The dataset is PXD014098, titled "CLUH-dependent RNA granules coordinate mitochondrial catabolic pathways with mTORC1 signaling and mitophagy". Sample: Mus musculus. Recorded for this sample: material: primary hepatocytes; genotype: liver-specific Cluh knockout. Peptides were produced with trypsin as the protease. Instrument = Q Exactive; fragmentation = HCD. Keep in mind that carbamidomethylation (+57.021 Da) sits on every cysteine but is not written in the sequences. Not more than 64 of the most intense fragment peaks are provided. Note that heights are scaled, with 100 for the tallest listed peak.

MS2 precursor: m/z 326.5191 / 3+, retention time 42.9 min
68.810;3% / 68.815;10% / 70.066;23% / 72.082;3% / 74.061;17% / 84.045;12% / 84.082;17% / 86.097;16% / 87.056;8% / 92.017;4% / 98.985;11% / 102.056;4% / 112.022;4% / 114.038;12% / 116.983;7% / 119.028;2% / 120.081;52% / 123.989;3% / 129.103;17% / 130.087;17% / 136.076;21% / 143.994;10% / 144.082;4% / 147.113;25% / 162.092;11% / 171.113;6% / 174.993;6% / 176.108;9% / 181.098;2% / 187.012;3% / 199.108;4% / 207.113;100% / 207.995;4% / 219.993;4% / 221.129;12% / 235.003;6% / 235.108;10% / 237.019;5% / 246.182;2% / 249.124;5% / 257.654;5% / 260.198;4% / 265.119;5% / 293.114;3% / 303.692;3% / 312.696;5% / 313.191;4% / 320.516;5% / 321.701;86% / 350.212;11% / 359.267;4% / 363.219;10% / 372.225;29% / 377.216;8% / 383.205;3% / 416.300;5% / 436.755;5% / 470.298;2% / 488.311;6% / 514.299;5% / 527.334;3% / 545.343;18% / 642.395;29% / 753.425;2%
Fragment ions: y1 147.113 | y1²⁺ 74.061 | y2 260.198 | y3 416.300 | y4 545.343 | y5 642.395 | y5²⁺ 321.701 | y6²⁺ 372.225 | b2 235.108 | y1-H2O 129.103 | y1-NH3 130.087 | y4-H2O 527.334 | y5-H2O²⁺ 312.696 | y5-NH3²⁺ 313.191 | y6-H2O²⁺ 363.219 | y7-H2O²⁺ 436.755 | a2 207.113 | precursor-H2O³⁺ 320.516 | int. TP-CO 171.113 | int. TP-H2O 181.098 | int. TP 199.108 | int. FT-CO 221.129 | int. FT 249.124 | int. PER 383.205 | imm(P) 70.066 | imm(E-H2O) 84.045 | imm(K-NH3) 84.082 | imm(L/I) 86.097 | imm(E) 102.056 | imm(F) 120.081
Peptide call: SFTPERIK (very strong, 99%)
Molecular formula: C44H72N12O13
Calculated monoisotopic mass: 976.5342 Da
Cleavages seen: 6 of 7
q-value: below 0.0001
Measured neutral mass: 976.535 Da
Stretches of unproven order: S1-F2